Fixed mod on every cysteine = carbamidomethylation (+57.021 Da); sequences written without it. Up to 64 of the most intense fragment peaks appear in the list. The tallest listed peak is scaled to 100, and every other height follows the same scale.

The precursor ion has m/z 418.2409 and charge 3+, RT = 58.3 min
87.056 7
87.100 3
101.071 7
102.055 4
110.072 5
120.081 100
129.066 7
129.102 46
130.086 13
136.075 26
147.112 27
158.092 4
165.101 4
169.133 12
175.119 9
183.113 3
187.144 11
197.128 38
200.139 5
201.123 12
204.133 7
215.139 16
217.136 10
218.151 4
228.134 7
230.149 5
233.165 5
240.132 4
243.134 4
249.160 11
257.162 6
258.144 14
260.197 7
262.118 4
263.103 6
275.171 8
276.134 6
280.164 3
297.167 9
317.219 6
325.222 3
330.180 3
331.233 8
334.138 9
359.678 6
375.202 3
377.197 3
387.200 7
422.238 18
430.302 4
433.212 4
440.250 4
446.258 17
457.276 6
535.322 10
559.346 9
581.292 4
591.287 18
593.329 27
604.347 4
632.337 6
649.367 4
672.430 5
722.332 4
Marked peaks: 147.112 -> y1 +K; 275.171 -> y2 +Q; 422.238 -> y3 +F; 535.322 -> y4 +L; 649.367 -> y5 +N; 230.149 -> b2 +TK; 457.276 -> b4 +LN; 604.347 -> b5 +F; 129.102 -> y1-H2O; 130.086 -> y1-NH3; 257.162 -> y2-H2O; 258.144 -> y2-NH3; 632.337 -> y5-NH3; 325.222 -> b3-H2O; 440.250 -> b4-NH3; 375.202 -> LNF internal; 87.056 -> imm. N; 101.071 -> imm. Q; 120.081 -> imm. F
Call: TKLNFNLFQK
Confidence: almost certain
Modifications: none
Elemental formula: C59H93N15O15
Calculated mass: 1251.6976 Da
Matched intensity: 43%
Cleavages seen: 7 of 9
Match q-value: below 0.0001
Residues the ladder does not order: T1-K2, L3-N4

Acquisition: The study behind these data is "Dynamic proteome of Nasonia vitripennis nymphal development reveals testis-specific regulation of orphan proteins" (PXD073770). Source organism: Nasonia vitripennis. The protease used was trypsin. Note that the instrument was Q Exactive HF.